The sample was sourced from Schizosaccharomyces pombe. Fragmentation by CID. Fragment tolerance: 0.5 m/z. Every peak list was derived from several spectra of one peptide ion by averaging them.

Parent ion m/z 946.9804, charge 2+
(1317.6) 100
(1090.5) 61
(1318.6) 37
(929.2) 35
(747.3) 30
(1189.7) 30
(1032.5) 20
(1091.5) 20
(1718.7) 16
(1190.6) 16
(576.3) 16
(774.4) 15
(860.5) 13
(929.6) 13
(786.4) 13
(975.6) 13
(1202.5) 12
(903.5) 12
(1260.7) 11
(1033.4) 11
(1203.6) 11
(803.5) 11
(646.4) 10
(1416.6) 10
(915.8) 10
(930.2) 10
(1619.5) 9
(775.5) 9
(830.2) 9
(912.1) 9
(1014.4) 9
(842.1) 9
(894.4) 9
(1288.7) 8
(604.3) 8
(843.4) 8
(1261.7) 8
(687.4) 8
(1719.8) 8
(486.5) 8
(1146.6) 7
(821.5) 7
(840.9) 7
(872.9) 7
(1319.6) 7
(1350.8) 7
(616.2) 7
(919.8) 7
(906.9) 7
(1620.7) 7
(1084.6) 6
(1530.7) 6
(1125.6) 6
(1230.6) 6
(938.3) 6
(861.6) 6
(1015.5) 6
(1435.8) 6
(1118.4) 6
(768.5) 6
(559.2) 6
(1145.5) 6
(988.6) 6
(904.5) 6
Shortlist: {"YAQNVGAVDDITC[+57.0215]LVVR": "very strong, 99%"}
Calculated monoisotopic mass: 1891.9462 Da
Cleavages seen: 13 of 16
Order not fixed by the main ion series: Y1-A2, L14-V16
Peaks accounted for:
- 1317.6: y12
- 1090.5: y9
- 1318.6: y12 M+1
- 747.3: y6
- 1189.7: y10
- 1091.5: y9 M+1
- 1718.7: b16
- 1190.6: y10 M+1
- 576.3: b5
- 860.5: y7
- 786.4: b8-NH3
- 975.6: y8
- 1260.7: y11
- 803.5: b8
- 646.4: y5
- 1416.6: y13
- 830.2: y15 2+
- 843.4: y7-NH3
- 1261.7: y11 M+1
- 687.4: b7-NH3
- 1719.8: b16 M+1
- 486.5: y4
- 1146.6: b11
- 616.2: b6-NH3
- 1530.7: y14
- 1230.6: b12-NH3
- 861.6: y7 M+1
- 559.2: b5-NH3